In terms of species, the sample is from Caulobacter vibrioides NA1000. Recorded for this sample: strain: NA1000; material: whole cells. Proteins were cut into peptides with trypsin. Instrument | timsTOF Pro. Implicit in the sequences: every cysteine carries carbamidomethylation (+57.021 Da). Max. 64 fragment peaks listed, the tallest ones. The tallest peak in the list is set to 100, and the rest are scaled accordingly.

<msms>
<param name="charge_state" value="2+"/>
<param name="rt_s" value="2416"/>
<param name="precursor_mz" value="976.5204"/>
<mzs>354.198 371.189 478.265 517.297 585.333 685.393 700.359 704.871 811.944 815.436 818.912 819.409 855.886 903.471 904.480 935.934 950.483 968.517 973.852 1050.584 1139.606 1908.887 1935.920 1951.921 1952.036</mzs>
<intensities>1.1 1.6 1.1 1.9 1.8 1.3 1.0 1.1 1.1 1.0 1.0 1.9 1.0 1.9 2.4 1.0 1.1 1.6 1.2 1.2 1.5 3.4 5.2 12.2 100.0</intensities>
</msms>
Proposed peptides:
1. VTELGIAEHVTGDIAEAVK [90%]
Molecular formula: C85H142N22O30 | Monoisotopic mass: 1951.0262 Da | Intensity explained: 72% | Bond coverage: 5 of 18 | Protein: prephenate dehydrogenase (CCNA_02307, A0A0H3CA35) | Protein positions: 49-67 | Organism: Caulobacter vibrioides
Interpreted peaks: 517.297 is y5 | 811.944 is y16 2+ | 903.471 is y9 | 950.483 is b9 | 1139.606 is y11 | 1952.036 is precursor